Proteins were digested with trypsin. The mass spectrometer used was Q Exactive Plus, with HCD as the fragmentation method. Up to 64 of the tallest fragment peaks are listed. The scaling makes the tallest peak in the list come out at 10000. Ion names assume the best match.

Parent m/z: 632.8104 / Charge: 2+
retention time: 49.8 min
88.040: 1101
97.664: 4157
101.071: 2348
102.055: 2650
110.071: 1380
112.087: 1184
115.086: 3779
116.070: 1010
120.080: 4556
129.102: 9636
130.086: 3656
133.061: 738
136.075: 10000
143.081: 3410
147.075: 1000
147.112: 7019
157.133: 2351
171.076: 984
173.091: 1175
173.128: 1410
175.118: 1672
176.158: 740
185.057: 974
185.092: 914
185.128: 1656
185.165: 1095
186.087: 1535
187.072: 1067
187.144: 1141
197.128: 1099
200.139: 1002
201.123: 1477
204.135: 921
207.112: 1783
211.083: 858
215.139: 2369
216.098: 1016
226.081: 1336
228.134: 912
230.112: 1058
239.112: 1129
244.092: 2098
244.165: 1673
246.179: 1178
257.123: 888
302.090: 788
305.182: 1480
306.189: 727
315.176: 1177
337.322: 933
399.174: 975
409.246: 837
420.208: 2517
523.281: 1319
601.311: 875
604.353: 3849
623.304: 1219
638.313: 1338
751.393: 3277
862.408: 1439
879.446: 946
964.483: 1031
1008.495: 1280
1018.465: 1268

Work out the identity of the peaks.
147.112: y1; 246.179: y2; 409.246: y3; 523.281: y4; 638.313: y5; 751.393: y6; 879.446: y7; 1008.495: y8; 143.081: b2; 257.123: b3; 129.102: y1-H2O; 130.086: y1-NH3; 239.112: b3-H2O; 115.086: a2; 88.040: immonium D; 101.071: immonium Q; 102.055: immonium E; 136.075: immonium Y

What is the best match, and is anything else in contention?
AANEQLDNYVK
Est. probability: 99%

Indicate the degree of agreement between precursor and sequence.
The error is -2.6 ppm, given a calculated m/z of 632.8120.